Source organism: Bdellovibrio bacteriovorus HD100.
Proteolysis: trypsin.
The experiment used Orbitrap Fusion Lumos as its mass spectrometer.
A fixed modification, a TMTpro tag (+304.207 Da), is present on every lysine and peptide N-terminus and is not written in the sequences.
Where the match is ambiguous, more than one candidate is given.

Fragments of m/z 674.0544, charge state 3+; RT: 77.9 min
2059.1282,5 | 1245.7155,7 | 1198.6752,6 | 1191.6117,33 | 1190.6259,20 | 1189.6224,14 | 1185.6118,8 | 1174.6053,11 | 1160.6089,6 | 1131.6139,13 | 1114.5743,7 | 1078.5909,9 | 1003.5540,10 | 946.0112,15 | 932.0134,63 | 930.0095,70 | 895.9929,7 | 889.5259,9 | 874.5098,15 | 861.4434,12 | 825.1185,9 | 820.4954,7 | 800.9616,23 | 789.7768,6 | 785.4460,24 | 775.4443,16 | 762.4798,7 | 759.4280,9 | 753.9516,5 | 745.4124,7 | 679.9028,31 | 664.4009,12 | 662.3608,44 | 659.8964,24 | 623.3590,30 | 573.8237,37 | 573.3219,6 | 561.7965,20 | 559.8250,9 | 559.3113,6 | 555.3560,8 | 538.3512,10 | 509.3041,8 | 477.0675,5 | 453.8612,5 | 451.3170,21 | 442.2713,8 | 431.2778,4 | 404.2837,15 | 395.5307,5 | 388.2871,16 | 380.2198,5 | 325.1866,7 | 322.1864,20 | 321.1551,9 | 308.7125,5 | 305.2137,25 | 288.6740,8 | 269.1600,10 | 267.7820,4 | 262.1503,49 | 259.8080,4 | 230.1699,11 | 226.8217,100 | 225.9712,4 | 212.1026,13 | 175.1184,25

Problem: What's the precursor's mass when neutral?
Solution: Computed: 2019.141 Da. Method: (m/z − 1.00728) × 3.

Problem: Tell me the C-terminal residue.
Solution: It is arginine (R).

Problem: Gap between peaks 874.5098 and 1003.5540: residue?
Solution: Observed difference: 129.0442. Matching residue: glutamate (E). Residue mass: 129.0426.

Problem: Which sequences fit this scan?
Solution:
1. DRISIQEVIPNIYR, probability 99%

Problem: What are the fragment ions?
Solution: 175.1184 [y1]; 662.3608 [y5]; 775.4443 [y6]; 874.5098 [y7]; 1003.5540 [y8]; 1131.6139 [y9]; 800.9616 [y13^2+]; 288.6740 [b2^2+]; 509.3041 [b6^2+]; 573.8237 [b7^2+]; 1245.7155 [b8]; 623.3590 [b8^2+]; 679.9028 [b9^2+]; 785.4460 [b11^2+]; 321.1551 [y2-17]; 559.3113 [b2-17]; 759.4280 [b4-17]; 380.2198 [b4-17^2+]; 325.1866 [internal IPN]; 305.2137 [whole tag]

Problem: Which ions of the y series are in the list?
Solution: y1, y5, y6, y7, y8, y9 and y13.

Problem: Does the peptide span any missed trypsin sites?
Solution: Yes: after R2 (1 in all).